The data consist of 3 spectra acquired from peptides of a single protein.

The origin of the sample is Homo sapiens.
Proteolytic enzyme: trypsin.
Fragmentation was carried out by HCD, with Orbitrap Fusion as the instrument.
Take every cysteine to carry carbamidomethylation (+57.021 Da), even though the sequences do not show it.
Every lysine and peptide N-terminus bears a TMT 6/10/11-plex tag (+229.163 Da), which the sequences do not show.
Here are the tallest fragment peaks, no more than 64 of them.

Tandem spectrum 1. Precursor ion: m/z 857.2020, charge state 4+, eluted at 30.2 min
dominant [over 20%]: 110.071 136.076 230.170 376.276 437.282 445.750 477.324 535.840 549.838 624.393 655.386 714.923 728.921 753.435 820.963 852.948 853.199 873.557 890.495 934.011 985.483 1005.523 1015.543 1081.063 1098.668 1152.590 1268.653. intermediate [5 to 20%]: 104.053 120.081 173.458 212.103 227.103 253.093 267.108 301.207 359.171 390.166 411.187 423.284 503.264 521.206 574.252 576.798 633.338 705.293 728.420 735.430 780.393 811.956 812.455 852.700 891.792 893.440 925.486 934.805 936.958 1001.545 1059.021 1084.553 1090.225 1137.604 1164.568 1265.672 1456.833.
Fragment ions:
ion	m/z
y1	376.276
y2	477.324
y3	624.393
y4	753.435
y5	890.495
y5^2+	445.750
y6	1005.523
y6^2+	503.264
y7	1152.590
y7^2+	576.798
y8	1265.672
y8^2+	633.338
y10^2+	780.393
y12^2+	893.440
y13^2+	936.958
y14^2+	985.483
y15^2+	1059.021
y17^2+	1164.568
b1	301.207
b4	873.557
b4^2+	437.282
b6	1098.668
b6^2+	549.838
b8^2+	655.386
b9	1456.833
b9^2+	728.921
b11^2+	820.963
b13^2+	934.011
b14^2+	1015.543
b15^2+	1081.063
b16^2+	1137.604
b18^2+	1268.653
b19^3+	891.792
b20^3+	934.805
y4-H2O	735.430
b11-H2O^2+	811.956
b11-NH3^2+	812.455
precursor-H2O^4+	852.700
precursor-NH3^4+	852.948
internal-PN	212.103
internal-PE	227.103
internal-DH	253.093
internal-HE	267.108
internal-PNF	359.171
internal-PEY	390.166
internal-PSPE	411.187
internal-PEYM	521.206
internal-PSPEY	574.252
internal-PSPEYM	705.293
imm. M	104.053
imm. H	110.071
imm. F	120.081
imm. Y	136.076
intact tag	230.170
precursor-NH3^4+ M+1	853.199
Candidates, best first:
- ASQKPQPNFPSPEYMIFDHEFTK (prob. 99%)

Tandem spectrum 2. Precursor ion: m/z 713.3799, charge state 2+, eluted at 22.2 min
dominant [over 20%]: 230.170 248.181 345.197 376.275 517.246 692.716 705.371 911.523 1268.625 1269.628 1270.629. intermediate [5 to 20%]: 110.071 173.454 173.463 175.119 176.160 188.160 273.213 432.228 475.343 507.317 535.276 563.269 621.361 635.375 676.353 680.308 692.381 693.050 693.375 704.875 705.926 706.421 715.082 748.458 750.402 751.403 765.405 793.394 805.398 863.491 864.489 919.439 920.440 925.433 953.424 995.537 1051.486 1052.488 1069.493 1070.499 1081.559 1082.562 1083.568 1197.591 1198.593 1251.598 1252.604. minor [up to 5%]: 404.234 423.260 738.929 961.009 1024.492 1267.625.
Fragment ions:
ion	m/z
y1	376.275
y2	507.317
y3	621.361
y4	750.402
y5	863.491
y7	1081.559
b1	345.197
b2	432.228
b3	563.269
b4	676.353
b5	805.398
b6	919.439
a2	404.234
a3	535.276
intact tag	230.170
Candidates, best first:
- DSMIENMK (prob. 99%)

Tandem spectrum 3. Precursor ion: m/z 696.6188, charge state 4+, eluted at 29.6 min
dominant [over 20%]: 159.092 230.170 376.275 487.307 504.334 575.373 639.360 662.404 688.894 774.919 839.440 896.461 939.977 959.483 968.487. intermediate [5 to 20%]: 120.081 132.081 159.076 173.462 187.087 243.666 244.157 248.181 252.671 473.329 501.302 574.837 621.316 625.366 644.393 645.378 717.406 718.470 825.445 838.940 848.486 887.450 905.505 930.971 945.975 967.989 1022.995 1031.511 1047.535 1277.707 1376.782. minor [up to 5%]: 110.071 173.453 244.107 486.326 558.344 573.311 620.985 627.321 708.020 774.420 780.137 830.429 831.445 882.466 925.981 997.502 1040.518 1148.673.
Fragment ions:
ion	m/z
y1	376.275
y2	504.334
y2^2+	252.671
y3	575.373
y4	662.404
y5	848.486
y6	905.505
b2	718.470
b4^2+	501.302
b5	1148.673
b5^2+	574.837
b6	1277.707
b6^2+	639.360
b7	1376.782
b7^2+	688.894
b8^2+	717.406
b9^2+	774.919
b10^2+	839.440
b11^2+	896.461
b12^2+	939.977
b13^2+	968.487
y2-H2O	486.326
y2-NH3	487.307
y2-NH3^2+	244.157
y3-NH3	558.344
y4-H2O	644.393
y4-NH3	645.378
b10-H2O^2+	830.429
b11-H2O^2+	887.450
b12-H2O^2+	930.971
b13-H2O^2+	959.483
internal-SA	159.076
internal-GW	244.107
imm. F	120.081
imm. W	159.092
intact tag	230.170
Candidates, best first:
- MKPWFEVGDENSGWSAQK (prob. 99%)

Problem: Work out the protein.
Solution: General vesicular transport factor p115 (USO1, O60763).

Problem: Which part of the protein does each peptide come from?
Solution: MKPWFEVGDENSGWSAQK (259-276), ASQKPQPNFPSPEYMIFDHEFTK (593-615), DSMIENMK (757-764).

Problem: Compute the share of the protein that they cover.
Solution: 5% (49 of 962 residues).